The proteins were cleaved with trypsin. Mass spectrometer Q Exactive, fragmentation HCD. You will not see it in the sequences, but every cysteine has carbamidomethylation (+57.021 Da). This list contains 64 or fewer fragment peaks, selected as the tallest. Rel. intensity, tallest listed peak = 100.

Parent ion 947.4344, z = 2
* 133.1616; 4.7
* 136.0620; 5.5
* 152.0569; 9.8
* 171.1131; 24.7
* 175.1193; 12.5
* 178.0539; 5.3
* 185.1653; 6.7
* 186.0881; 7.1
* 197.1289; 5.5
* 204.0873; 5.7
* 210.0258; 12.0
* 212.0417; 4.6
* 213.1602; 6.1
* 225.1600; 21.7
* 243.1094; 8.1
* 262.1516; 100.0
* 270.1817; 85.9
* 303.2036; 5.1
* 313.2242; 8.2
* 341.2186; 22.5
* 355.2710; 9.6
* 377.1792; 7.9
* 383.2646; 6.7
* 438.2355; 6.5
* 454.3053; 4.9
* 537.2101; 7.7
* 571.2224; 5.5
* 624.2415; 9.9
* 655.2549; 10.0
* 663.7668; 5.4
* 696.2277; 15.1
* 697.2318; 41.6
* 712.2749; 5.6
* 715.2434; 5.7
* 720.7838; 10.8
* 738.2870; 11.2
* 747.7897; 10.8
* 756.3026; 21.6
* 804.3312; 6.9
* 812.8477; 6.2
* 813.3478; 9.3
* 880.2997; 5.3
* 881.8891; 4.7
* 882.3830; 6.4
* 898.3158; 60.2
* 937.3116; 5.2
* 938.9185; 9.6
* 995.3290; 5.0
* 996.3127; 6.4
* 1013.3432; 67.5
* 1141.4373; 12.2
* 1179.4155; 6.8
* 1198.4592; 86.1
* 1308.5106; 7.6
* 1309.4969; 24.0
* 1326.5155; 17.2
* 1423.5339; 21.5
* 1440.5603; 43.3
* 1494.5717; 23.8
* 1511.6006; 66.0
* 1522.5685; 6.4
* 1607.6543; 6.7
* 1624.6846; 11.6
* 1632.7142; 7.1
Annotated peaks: b2 (171.1131) | y1 (175.1193) | int. VI-CO (185.1653) | int. AN (186.0881) | int. VI (213.1602) | int. NQ (243.1094) | y2 (262.1516) | b3 (270.1817) | int. GVIA (341.2186) | a4 (355.2710) | y3 (377.1792) | b4 (383.2646) | b5 (454.3053) | y4 (537.2101) | y5 (624.2415) | y11-NH3^2+ (655.2549) | y11^2+ (663.7668) | y12-NH3^2+ (712.2749) | y12^2+ (720.7838) | y13-NH3^2+ (747.7897) | y13^2+ (756.3026) | y14-NH3^2+ (804.3312) | y14^2+ (812.8477) | y14^2+ isotope (813.3478) | y16-H2O^2+ (881.8891) | y16-NH3^2+ (882.3830) | parent-NH3^2+ (938.9185) | y11-H2O (1308.5106) | y11-NH3 (1309.4969) | y11 (1326.5155) | y12-NH3 (1423.5339) | y12 (1440.5603) | y13-NH3 (1494.5717) | y13 (1511.6006) | y14-NH3 (1607.6543) | y14 (1624.6846) | b15 (1632.7142)
Peptide: IGVIANNQNVCSSCDSR
Estimated confidence: low
Runners-up: IGIVANNQNVCSSCDSR (very low); IGIVANQNNVCSSCDSR (very low)
These differ by one swap of neighbours.